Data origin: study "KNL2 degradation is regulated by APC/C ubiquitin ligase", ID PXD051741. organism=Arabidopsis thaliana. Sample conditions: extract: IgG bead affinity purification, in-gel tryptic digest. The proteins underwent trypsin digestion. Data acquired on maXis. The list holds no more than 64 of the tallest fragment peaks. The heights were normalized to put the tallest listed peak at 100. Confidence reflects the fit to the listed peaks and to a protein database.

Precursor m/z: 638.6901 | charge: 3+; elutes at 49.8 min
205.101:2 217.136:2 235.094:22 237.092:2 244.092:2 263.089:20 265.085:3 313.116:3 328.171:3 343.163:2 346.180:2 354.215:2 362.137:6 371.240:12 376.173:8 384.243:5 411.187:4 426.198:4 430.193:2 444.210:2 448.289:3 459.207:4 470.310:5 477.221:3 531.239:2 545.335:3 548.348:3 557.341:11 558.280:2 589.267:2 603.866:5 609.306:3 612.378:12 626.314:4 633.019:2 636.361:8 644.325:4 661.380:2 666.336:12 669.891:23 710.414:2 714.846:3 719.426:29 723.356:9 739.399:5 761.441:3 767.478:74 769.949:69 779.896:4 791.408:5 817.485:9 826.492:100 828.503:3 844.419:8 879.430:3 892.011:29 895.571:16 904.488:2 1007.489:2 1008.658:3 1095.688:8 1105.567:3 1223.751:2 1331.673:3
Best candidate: MMLTVDQSLKPISVPVR
Chance of being right: 99%
Other contenders: none close
Mods: none
Monoisotopic mass: 1913.0478 Da
Precursor error: +0.3 ppm
Cleavages seen: 13 of 16
Observed mass: 1913.048 Da
Residues the ladder does not order: P11-I12, P15-R17
Explained peaks:
* 371.24 = y3+
* 470.31 = y4+
* 557.34 = y5+
* 767.48 = y7+
* 384.24 = y7++
* 895.57 = y8+
* 448.29 = y8++
* 1008.66 = y9+
* 1095.69 = y10+
* 548.35 = y10++
* 1223.75 = y11+
* 612.38 = y11++
* 669.89 = y12++
* 719.43 = y13++
* 769.95 = y14++
* 826.49 = y15++
* 892.01 = y16++
* 263.09 = b2+
* 376.17 = b3+
* 477.22 = b4+
* 354.22 = y3-NH3+
* 603.87 = y11-NH3++
* 661.38 = y12-NH3++
* 710.41 = y13-H2O++
* 761.44 = y14-NH3++
* 817.49 = y15-H2O++
* 459.21 = b4-H2O+
* 558.28 = b5-H2O+
* 235.09 = a2+
* 633.02 = precursor-NH3+++
* 244.09 = DQ internal
* 328.17 = MLT-H2O internal
* 343.16 = VDQ internal
* 346.18 = MLT internal
* 430.19 = VDQS internal
* 444.21 = TVDQ internal